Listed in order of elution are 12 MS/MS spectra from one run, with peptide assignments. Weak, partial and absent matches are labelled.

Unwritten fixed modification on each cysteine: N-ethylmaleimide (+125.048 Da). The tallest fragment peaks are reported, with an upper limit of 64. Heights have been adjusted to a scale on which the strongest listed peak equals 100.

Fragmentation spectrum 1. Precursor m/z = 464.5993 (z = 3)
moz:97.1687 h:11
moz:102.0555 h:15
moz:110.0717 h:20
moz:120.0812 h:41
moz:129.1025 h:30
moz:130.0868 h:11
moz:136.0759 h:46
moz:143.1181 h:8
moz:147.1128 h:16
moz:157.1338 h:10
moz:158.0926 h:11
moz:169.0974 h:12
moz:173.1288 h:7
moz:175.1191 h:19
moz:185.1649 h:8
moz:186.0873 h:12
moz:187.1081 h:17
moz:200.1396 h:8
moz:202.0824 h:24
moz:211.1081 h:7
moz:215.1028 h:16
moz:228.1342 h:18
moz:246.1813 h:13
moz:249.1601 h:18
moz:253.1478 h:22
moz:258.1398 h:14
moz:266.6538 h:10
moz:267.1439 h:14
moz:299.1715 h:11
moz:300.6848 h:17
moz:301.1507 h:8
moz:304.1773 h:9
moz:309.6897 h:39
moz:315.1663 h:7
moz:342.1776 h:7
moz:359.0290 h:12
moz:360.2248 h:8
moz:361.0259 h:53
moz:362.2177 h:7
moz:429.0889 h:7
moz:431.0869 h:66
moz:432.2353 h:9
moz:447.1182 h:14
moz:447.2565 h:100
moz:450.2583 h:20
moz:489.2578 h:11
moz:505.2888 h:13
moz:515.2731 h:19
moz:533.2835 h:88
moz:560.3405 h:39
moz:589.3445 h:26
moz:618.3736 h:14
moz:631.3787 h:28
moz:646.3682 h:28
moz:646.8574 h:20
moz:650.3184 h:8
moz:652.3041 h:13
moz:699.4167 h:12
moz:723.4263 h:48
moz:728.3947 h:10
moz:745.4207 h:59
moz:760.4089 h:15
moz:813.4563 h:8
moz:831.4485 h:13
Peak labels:
- y1, 147.11
- y2, 246.18
- y3, 360.22
- y4, 447.26
- y5, 560.34
- y6, 631.38
- y7, 745.42
- b2, 304.18
- b3, 432.24
- b4, 533.28
- b4++, 267.14
- b5, 646.37
- b6, 760.41
- b7, 831.45
- y1-H2O, 129.10
- y1-NH3, 130.09
- y7-NH3, 728.39
- b4-H2O, 515.27
- b4-H2O++, 258.14
- a4, 505.29
- a5, 618.37
- internal-NA-CO, 158.09
- internal-NA, 186.09
- internal-IN-CO, 200.14
- internal-SN, 202.08
- internal-IN, 228.13
- internal-INA, 299.17
- internal-SNV, 301.15
- internal-ISN, 315.17
- imm(F), 120.08
Hits:
* FRQTINAISNVK via the M+1 peak | 0.99
Modified residues: none
Taxon: Drosophila melanogaster
Residues whose order the peaks leave open: F1-R2

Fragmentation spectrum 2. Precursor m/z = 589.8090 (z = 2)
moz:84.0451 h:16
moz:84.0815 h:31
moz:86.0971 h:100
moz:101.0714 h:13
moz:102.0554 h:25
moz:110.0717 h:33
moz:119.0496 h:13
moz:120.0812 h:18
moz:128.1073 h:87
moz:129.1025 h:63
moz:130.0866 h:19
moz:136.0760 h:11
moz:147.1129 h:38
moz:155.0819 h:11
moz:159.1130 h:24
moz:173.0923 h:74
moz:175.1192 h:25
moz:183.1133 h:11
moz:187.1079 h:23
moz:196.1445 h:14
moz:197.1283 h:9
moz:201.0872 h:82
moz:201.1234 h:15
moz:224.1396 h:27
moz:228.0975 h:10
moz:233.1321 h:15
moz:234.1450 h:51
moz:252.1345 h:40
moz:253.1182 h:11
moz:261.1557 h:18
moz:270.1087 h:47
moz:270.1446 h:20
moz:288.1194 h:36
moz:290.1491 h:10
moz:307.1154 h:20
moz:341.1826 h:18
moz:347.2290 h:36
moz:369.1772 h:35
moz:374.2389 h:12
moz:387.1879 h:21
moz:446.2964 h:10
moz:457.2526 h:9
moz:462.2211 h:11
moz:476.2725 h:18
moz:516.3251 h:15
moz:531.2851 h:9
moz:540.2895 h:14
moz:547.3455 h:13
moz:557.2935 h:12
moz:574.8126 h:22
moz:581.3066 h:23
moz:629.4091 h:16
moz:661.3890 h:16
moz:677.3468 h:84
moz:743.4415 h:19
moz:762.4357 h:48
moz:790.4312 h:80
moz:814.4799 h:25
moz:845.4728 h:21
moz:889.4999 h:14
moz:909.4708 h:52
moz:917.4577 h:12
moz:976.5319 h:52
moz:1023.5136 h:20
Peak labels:
- y1, 147.11
- y2, 261.16
- y3, 374.24
- y6, 677.35
- y7, 790.43
- y8, 889.50
- y9, 976.53
- b2, 201.09
- b3, 288.12
- b4, 387.19
- y1-H2O, 129.10
- y1-NH3, 130.09
- b3-H2O, 270.11
- b4-H2O, 369.18
- a2, 173.09
- imm(E-H2O), 84.05
- imm(K-NH3), 84.08
- imm(L/I), 86.10
- imm(E), 102.06
Hits:
* AESVISSELNK via the M+2 peak | 0.90
Modified residues: none
Taxon: Drosophila melanogaster
Residues whose order the peaks leave open: A1-E2, S6-E8

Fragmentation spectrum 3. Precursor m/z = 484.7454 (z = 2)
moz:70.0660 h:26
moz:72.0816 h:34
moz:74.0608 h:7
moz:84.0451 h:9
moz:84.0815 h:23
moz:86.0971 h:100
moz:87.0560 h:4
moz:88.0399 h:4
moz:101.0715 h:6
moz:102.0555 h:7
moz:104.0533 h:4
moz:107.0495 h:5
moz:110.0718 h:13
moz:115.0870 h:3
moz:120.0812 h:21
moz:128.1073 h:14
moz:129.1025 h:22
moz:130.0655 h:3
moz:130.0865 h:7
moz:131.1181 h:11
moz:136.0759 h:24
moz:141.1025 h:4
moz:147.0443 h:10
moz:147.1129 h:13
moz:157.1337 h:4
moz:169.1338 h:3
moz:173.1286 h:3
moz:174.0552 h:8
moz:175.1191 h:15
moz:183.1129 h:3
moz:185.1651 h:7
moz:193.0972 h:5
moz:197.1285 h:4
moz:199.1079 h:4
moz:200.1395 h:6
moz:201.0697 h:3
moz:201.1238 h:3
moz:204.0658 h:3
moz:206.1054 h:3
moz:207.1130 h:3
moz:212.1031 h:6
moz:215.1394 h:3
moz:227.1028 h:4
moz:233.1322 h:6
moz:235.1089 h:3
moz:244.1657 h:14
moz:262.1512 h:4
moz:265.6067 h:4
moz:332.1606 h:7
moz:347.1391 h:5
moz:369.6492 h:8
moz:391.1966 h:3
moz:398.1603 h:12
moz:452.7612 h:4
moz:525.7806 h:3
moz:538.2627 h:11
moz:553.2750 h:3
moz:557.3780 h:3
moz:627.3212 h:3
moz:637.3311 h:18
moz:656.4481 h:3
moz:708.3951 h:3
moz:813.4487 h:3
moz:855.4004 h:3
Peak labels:
- y1, 175.12
- y2, 262.15
- y3, 391.20
- y4, 538.26
- y5, 637.33
- y6, 855.40
- b2, 332.16
- imm(V), 72.08
- imm(E-H2O), 84.05
- imm(L/I), 86.10
- imm(E), 102.06
- imm(F), 120.08
Hits:
* LW(+31.99)VFESR | 0.75

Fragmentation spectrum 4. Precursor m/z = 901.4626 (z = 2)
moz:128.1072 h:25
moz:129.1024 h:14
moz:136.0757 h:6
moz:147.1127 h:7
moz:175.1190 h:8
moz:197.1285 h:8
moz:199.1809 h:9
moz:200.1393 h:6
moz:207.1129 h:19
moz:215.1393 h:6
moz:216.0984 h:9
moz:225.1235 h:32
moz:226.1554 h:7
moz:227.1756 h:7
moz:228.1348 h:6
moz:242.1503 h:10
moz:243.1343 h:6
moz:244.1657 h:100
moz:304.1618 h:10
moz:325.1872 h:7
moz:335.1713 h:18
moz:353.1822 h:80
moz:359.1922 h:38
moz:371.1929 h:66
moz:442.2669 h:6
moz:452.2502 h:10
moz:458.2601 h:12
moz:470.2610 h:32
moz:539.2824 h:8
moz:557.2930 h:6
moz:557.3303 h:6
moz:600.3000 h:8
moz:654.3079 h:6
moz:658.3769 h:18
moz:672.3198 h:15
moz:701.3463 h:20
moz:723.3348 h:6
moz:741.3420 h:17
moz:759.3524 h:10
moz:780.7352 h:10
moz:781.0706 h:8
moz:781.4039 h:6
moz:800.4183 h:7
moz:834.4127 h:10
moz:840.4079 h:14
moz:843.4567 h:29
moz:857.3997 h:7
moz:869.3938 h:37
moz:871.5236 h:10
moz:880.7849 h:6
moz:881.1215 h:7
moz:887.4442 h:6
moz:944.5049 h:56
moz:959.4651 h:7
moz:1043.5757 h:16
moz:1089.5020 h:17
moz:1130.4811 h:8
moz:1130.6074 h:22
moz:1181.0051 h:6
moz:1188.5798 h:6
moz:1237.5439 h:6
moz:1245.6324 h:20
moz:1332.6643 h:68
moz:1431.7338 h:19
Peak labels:
- y1, 147.11
- y2, 244.17
- y3, 359.19
- y4, 458.26
- y5, 557.33
- y6, 658.38
- y8, 843.46
- y9, 944.50
- y10, 1043.58
- y11, 1130.61
- y12, 1245.63
- y13, 1332.66
- y14, 1431.73
- b2, 243.13
- b3, 371.19
- b4, 470.26
- b5, 557.29
- b6, 672.32
- b7, 759.35
- b9, 959.47
- y1-H2O, 129.10
- y2-H2O, 226.16
- b2-H2O, 225.12
- b3-H2O, 353.18
- b4-H2O, 452.25
- b5-H2O, 539.28
- b6-H2O, 654.31
- b7-H2O, 741.34
- b8-H2O, 840.41
- a1, 128.11
- a2, 215.14
- a4, 442.27
- internal-QV-CO, 200.14
- internal-SQ, 216.10
- internal-QV, 228.13
Hits:
* (+42.01)-LSQVSDSVTGQTVVDPK | 0.80

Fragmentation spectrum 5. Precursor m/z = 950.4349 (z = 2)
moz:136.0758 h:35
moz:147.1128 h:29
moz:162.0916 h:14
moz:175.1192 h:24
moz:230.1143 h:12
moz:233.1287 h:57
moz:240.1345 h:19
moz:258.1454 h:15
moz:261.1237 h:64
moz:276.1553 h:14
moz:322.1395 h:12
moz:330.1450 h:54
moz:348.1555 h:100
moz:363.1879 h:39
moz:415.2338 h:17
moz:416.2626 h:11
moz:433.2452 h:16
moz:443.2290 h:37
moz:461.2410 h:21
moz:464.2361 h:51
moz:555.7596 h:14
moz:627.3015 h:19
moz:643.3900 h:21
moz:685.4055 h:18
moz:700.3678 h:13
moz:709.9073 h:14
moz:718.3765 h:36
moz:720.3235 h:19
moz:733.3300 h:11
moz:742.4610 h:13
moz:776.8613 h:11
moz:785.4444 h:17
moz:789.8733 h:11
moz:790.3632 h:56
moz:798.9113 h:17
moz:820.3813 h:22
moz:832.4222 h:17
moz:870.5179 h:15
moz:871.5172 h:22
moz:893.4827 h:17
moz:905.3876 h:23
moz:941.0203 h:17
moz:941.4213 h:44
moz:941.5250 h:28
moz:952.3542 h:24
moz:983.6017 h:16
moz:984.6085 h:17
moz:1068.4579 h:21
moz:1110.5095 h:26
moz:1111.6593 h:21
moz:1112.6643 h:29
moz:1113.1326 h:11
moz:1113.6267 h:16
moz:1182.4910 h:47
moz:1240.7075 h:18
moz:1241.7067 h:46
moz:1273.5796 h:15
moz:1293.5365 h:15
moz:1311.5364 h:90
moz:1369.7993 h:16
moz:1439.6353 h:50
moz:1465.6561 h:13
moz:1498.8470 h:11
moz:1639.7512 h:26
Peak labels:
- y1, 147.11
- y2, 276.16
- y3, 363.19
- y4, 464.24
- y5, 627.30
- y6, 790.36
- y7, 905.39
- y8, 1068.46
- y9, 1182.49
- y10, 1311.54
- y11, 1439.64
- y11++, 720.32
- y12++, 776.86
- y13, 1639.75
- y13++, 820.38
- b2, 261.12
- b3, 348.16
- b4, 461.24
- b6, 718.38
- b7, 832.42
- b9, 1110.51
- b9++, 555.76
- b10, 1273.58
- y2-H2O, 258.15
- y10-H2O, 1293.54
- b3-H2O, 330.15
- b4-H2O, 443.23
- b6-H2O, 700.37
- a1, 162.09
- a2, 233.13
- a4, 433.25
- precursor-H2O++, 941.42
- imm(Y), 136.08
Hits:
* (+26.02)-YASLKENYDYYTSEK | 0.90
Modified residues: an acetaldehyde adduct on the N-terminus
Residues whose order the peaks leave open: Y1-A2

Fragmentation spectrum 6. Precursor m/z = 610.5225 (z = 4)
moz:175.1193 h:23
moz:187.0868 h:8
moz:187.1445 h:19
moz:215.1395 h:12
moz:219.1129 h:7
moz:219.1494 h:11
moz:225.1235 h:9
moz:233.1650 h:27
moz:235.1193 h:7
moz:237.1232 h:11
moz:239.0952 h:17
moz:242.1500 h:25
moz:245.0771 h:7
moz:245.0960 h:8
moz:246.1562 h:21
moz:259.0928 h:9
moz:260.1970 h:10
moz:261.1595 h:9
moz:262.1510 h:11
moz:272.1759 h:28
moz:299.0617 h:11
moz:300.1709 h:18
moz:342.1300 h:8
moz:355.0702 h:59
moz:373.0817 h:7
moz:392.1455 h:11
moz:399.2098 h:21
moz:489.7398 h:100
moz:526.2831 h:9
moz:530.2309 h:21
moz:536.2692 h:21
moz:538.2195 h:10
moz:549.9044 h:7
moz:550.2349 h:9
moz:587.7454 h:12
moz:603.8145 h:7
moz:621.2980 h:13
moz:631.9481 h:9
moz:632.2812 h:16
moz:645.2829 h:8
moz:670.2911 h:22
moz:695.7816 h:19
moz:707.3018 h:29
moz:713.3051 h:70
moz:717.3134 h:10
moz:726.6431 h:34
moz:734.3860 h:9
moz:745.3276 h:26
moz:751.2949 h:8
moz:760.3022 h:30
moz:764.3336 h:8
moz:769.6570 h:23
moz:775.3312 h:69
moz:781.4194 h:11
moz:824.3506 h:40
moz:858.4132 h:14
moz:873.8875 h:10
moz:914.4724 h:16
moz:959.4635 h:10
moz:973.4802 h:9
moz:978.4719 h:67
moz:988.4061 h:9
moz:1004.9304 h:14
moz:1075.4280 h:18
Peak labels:
- y1, 175.12
- y2, 262.15
- y3, 399.21
- y4, 536.27
- y8++, 530.23
- y9++, 587.75
- y11++, 695.78
- y12++, 760.30
- y13++, 824.35
- y13+++, 549.90
- y14++, 873.89
- y15+++, 631.95
- y16++, 1004.93
- y16+++, 670.29
- y17+++, 713.31
- y18+++, 775.33
- b2, 300.17
- y12-H2O++, 751.29
- a2, 272.18
- internal-EDF, 392.15
- y13+++ isotope, 550.23
- y15+++ isotope, 632.28
Hits:
* IWEDFVKESEDACSHHHSR via the M+2 peak | 0.99
Modified residues: only the fixed ones
Taxon: Drosophila melanogaster
Residues whose order the peaks leave open: S9-E10, A12-H15

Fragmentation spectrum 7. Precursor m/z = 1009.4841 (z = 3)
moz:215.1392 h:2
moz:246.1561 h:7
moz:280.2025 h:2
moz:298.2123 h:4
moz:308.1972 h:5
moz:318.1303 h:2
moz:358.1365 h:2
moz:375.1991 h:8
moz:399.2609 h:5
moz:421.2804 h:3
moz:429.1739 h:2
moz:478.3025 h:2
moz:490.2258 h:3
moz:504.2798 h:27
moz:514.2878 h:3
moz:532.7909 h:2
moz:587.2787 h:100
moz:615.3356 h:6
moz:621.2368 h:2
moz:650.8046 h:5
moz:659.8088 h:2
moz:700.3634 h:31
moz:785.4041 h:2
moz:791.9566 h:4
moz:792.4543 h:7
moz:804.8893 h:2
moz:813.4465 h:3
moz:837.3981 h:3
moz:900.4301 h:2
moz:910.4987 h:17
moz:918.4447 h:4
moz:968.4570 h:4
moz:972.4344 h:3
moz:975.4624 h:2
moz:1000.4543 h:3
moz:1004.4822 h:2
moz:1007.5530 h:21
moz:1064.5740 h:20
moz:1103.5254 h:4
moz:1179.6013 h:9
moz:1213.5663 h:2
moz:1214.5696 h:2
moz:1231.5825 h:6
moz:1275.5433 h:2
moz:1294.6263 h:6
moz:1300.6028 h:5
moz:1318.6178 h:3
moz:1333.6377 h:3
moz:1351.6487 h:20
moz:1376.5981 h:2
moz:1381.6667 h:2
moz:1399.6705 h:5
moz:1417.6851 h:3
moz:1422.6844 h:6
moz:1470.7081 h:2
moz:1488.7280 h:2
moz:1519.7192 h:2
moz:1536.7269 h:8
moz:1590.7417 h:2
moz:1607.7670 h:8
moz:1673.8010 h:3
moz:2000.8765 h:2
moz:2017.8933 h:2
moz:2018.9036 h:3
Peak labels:
- y2, 246.16
- y3, 375.20
- y4, 490.23
- y5, 587.28
- y6, 700.36
- y7, 813.45
- y8, 910.50
- y9, 1007.55
- y9++, 504.28
- y10, 1064.57
- y10++, 532.79
- y11, 1179.60
- y12, 1294.63
- y13, 1351.65
- y14, 1422.68
- y15, 1536.73
- y16, 1607.77
- b3, 298.21
- b4, 399.26
- b5, 514.29
- b6, 615.34
- b9, 918.44
- b10, 975.46
- b11, 1103.53
- b12, 1231.58
- b13, 1318.62
- b14, 1417.69
- b15, 1488.73
- b17, 1673.80
- b21, 2017.89
- y13-H2O, 1333.64
- y16-NH3, 1590.74
- b3-H2O, 280.20
- b8-H2O, 785.40
- b9-H2O, 900.43
- b12-H2O, 1213.57
- b13-H2O, 1300.60
- b14-H2O, 1399.67
- b15-H2O, 1470.71
- b21-NH3, 2000.88
- internal-IT, 215.14
- internal-PPL, 308.20
- internal-TDT, 318.13
- internal-NAGD, 358.14
- internal-PPLL, 421.28
- internal-DGQQ, 429.17
- b12-H2O isotope, 1214.57
- b21 isotope, 2018.90
Hits:
* LAITDTSTDGQQSVANAGDDGPPLLPDEAR via the M+2 peak | 0.99
Modified residues: none
Residues whose order the peaks leave open: L1-I3, S7-D9, A29-R30

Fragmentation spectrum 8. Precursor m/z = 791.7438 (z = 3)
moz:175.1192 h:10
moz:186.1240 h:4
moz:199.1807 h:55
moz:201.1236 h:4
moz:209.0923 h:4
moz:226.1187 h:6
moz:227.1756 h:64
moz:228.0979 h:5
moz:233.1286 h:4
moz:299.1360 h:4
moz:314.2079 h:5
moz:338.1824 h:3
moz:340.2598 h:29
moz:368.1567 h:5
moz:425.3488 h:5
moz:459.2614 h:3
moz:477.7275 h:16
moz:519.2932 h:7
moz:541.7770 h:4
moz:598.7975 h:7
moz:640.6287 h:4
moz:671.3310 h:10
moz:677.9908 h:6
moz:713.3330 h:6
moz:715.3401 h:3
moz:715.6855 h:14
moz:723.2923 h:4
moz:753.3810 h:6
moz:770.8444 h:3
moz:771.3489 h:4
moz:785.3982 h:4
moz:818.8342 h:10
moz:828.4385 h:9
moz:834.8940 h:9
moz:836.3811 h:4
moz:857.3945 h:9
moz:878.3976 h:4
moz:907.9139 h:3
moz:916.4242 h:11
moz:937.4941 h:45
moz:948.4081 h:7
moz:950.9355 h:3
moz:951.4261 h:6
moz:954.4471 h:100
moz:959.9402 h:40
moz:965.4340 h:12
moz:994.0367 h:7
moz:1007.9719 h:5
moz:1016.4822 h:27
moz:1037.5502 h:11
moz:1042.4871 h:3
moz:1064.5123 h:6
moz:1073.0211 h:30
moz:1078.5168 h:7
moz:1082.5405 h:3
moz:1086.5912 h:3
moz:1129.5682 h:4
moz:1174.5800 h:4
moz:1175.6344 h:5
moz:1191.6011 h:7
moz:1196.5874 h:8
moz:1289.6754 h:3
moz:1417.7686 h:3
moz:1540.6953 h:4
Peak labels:
- y1, 175.12
- y2, 338.18
- y4, 671.33
- y6, 857.39
- y7, 954.45
- y7++, 477.73
- y8, 1082.54
- y8++, 541.78
- y9, 1196.59
- y9++, 598.80
- y11++, 713.33
- y12, 1540.70
- y12++, 770.84
- y13++, 834.89
- y14++, 916.42
- y15++, 959.94
- y16++, 1016.48
- y16+++, 677.99
- y17++, 1073.02
- y17+++, 715.69
- y18++, 1129.57
- y18+++, 753.38
- b2, 227.18
- b3, 340.26
- b10, 1175.63
- b11, 1289.68
- b12, 1417.77
- y14-NH3++, 907.91
- y15-H2O++, 950.94
- y15-NH3++, 951.43
- y16-NH3++, 1007.97
- a2, 199.18
- precursor-NH3+++, 785.40
- internal-LS, 201.12
- internal-LLS, 314.21
- y12++ isotope, 771.35
Hits:
* LLLLSYKDNDNKPGEWFYR via the M+2 peak | 0.99
Modified residues: none
Residues whose order the peaks leave open: N9-D10, G14-E15, W16-F17

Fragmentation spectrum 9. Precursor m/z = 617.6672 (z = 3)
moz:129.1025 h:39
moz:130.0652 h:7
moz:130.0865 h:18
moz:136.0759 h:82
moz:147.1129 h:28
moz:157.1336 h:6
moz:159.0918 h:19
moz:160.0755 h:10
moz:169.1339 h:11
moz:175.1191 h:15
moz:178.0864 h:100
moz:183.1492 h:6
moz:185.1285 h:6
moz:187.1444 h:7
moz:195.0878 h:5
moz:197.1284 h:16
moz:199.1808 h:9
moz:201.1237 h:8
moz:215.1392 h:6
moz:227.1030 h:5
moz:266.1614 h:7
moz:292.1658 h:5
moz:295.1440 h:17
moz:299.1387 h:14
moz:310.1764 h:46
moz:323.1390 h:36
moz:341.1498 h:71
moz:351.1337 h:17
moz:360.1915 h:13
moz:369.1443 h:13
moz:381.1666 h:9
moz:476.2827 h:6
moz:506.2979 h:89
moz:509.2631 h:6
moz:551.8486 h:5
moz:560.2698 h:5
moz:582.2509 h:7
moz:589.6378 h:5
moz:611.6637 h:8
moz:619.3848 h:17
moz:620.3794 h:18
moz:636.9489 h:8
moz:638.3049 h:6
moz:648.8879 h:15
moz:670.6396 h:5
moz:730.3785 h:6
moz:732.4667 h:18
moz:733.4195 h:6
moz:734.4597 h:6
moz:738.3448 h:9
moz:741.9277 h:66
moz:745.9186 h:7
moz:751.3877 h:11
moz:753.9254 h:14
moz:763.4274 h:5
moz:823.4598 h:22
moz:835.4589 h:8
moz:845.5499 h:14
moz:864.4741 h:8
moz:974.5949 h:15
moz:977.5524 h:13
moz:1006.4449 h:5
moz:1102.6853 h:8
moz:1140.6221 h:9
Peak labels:
- y1, 147.11
- y2, 310.18
- y4, 506.30
- y5, 619.38
- y6, 732.47
- y7, 845.55
- y8, 974.59
- y9, 1102.69
- y9++, 551.85
- y10++, 620.38
- y11++, 648.89
- y12++, 741.93
- y13++, 823.46
- b2, 369.14
- b7, 1006.44
- b8++, 560.27
- y1-H2O, 129.10
- y1-NH3, 130.09
- y2-H2O, 292.17
- y12-NH3++, 733.42
- b2-H2O, 351.13
- a1, 178.09
- a2, 341.15
- precursor-H2O+++, 611.66
- internal-PV-CO, 169.13
- internal-GH, 195.09
- internal-PV, 197.13
- internal-HK, 266.16
- internal-PVY, 360.19
- internal-WGH, 381.17
- internal-WGHK, 509.26
- imm(Y), 136.08
- imm(W), 159.09
Hits:
* (+42.01)-YYWGHKEILIPVYK | 0.85
Modified residues: acetylation on the N-terminus
Residues whose order the peaks leave open: P11-V12

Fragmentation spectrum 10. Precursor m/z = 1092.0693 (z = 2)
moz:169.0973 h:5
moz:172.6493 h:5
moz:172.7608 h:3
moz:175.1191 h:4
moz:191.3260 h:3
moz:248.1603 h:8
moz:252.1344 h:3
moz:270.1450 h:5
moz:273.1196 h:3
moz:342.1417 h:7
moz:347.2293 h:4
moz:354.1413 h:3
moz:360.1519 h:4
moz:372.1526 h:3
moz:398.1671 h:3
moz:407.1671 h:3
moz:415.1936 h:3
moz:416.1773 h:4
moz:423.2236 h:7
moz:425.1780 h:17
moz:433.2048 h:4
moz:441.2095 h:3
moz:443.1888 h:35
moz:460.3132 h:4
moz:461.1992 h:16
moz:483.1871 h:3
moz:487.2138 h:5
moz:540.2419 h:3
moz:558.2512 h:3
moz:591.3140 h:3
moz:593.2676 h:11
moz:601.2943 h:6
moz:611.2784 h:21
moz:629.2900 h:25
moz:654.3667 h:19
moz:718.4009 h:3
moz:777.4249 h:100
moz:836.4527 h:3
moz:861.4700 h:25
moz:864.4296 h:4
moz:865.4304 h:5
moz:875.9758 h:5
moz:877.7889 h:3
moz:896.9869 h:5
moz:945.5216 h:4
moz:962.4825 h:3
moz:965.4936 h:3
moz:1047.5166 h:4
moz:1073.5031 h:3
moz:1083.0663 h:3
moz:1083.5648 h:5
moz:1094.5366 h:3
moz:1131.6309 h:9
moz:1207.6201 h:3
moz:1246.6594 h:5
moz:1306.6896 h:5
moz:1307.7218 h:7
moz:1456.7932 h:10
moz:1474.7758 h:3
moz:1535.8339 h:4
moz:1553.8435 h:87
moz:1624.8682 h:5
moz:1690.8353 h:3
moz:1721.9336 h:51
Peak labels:
- y2, 248.16
- y3, 347.23
- y4, 460.31
- y6, 718.40
- y8, 945.52
- y10, 1131.63
- y11, 1246.66
- y13, 1456.79
- y14, 1553.84
- y14++, 777.42
- y15, 1624.87
- y16, 1721.93
- y16++, 861.47
- y17++, 896.99
- b6, 461.20
- b7, 558.25
- b8, 629.29
- y14-H2O, 1535.83
- b5-H2O, 372.15
- b6-H2O, 443.19
- b7-H2O, 540.24
- b8-H2O, 611.28
- a6, 433.20
- a8, 601.29
- internal-AP, 169.10
- internal-GSGA, 273.12
- internal-DSVN, 416.18
- internal-PPLD, 423.22
- internal-PAPPLD, 591.31
Hits:
* TSGSGAPAPPLDSVNIEELVTK via the M+1 peak | 0.99
Modified residues: none
Taxon: Drosophila melanogaster
Residues whose order the peaks leave open: T1-G5, P10-L11, S13-V14, N15-I16, T21-K22

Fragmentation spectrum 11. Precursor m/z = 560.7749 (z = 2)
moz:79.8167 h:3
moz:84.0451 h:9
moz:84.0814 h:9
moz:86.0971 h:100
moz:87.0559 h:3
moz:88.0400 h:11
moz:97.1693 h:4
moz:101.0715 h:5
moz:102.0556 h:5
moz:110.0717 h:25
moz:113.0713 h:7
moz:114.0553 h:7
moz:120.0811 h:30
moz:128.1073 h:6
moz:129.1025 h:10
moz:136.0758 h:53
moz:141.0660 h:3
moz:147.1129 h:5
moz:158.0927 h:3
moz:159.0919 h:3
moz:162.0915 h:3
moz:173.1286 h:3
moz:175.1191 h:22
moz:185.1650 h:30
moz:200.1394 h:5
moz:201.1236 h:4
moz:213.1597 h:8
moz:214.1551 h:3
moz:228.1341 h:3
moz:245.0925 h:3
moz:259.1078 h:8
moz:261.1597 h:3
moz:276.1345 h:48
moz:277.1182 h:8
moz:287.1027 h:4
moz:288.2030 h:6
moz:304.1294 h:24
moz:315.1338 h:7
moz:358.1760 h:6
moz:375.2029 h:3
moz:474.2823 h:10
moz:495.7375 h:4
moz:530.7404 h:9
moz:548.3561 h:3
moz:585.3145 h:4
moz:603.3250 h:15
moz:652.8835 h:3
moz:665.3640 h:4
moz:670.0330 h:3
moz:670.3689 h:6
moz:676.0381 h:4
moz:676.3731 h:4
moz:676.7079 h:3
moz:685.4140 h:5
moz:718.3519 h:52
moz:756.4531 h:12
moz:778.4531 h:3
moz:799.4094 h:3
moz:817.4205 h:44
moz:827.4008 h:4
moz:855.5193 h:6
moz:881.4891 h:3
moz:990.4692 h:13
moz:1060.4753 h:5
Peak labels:
- y1, 175.12
- y2, 288.20
- y3, 474.28
- y4, 603.33
- y5, 718.35
- y6, 817.42
- b1, 141.07
- b2, 304.13
- y1-NH3, 158.09
- y4-H2O, 585.31
- y6-H2O, 799.41
- b2-NH3, 287.10
- a1, 113.07
- a2, 276.13
- a3, 375.20
- imm(E-H2O), 84.05
- imm(L/I), 86.10
- imm(N), 87.06
- imm(D), 88.04
- imm(E), 102.06
- imm(Y), 136.08
- imm(W), 159.09
Hits:
* (+26.02)-NYVDEWLR | 0.80

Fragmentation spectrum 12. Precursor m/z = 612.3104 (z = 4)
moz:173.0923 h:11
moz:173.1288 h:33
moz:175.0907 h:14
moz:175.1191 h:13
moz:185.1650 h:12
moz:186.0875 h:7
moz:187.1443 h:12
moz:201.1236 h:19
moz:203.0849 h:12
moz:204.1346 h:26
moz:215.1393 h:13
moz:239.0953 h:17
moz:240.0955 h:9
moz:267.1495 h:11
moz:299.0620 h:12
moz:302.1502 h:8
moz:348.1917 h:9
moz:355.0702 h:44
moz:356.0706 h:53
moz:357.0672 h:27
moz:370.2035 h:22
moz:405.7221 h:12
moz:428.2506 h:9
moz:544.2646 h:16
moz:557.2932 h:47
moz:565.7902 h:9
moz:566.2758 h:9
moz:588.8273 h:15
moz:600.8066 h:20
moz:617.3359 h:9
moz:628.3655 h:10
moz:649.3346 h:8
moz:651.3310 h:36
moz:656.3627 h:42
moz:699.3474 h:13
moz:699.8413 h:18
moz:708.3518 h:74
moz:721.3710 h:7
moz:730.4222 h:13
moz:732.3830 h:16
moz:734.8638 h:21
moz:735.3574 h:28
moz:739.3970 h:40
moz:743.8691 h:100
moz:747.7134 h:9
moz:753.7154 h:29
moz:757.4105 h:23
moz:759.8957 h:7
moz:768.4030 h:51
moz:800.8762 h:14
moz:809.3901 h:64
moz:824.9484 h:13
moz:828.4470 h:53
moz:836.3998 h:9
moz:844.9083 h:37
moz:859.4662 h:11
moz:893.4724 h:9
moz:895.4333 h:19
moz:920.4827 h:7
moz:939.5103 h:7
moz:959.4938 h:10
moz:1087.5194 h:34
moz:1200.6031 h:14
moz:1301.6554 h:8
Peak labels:
- y2, 204.13
- y5, 617.34
- y6, 730.42
- y7, 859.47
- y8, 1087.52
- y8++, 544.26
- y9, 1200.60
- y9++, 600.81
- y10, 1301.66
- y10++, 651.33
- y11++, 708.35
- y12++, 743.87
- y13++, 809.39
- y14++, 844.91
- y15++, 895.43
- b4, 428.25
- b5, 557.29
- b6, 656.36
- b7, 757.41
- b8, 828.45
- b9, 959.49
- y11-H2O++, 699.35
- y11-NH3++, 699.84
- y12-H2O++, 734.86
- y13-NH3++, 800.88
- y14-NH3++, 836.40
- b7-H2O, 739.40
- b7-H2O++, 370.20
- b8-H2O++, 405.72
- a6, 628.37
- internal-TA, 173.09
- internal-VT-CO, 173.13
- internal-AM-CO, 175.09
- internal-AN, 186.09
- internal-TL-CO, 187.14
- internal-VT, 201.12
- internal-AM, 203.08
- internal-TL, 215.14
Hits:
* KLADEVTAMANTLCELRQEGK via the M+1 peak | 0.99
Modified residues: only the fixed ones
Taxon: Drosophila melanogaster
Residues whose order the peaks leave open: K1-D4, R17-E19, G20-K21

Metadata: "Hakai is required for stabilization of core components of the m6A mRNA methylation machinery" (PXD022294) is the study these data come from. Source organism: Drosophila melanogaster. The study asks how the E3 ubiquitin ligase Hakai contributes to the m6A mRNA methyltransferase complex in Drosophila S2R+ cells. Proteome analyses compared Hakai-depleted cells with lacZ dsRNA control cells using SILAC forward and reverse label swaps, and label-free proteomes were acquired for control knockdowns. Sample conditions: strain: S2R+; material: cells; genotype: control knockdown (lacZ dsRNA). Protease for the digest: trypsin. Fragment spectra were generated by HCD and measured on Q Exactive Plus.